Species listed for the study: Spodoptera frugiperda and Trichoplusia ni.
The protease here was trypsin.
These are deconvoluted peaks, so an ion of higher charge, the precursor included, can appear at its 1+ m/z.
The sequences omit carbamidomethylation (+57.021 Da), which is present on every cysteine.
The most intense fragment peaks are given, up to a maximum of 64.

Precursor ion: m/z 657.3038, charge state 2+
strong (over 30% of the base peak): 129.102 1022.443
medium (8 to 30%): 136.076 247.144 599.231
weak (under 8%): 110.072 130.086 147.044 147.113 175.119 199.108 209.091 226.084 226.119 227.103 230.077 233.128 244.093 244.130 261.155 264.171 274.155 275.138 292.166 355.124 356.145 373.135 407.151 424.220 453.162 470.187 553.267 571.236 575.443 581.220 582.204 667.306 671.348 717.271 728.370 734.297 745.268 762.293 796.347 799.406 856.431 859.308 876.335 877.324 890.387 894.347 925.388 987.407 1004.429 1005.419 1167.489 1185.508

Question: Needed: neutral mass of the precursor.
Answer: Computed: 1312.593 Da. Method: (m/z − 1.00728) × 2.

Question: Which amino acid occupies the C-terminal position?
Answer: Lysine (K)

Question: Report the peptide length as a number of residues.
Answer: Peptide length = 10 residues.

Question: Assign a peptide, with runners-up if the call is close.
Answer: {"KYPEENEYNK": "99%"}

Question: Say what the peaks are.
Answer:
129.10  y(1)-H2O
130.09  y(1)-NH3
136.08  immonium Y
147.11  y(1)
244.13  y(2)-NH3
261.16  y(2)
264.17  a(2)
274.16  b(2)-H2O
275.14  b(2)-NH3
292.17  b(2)
355.12  int EEN-H2O
356.15  int PEE
373.14  int EEN
424.22  y(3)
470.19  int PEEN
553.27  y(4)
599.23  int PEENE
667.31  y(5)
762.29  int PEENEY
796.35  y(6)
890.39  b(7)
925.39  y(7)
1004.43  y(8)-H2O
1005.42  y(8)-NH3
1022.44  y(8)
1167.49  b(9)
1185.51  y(9)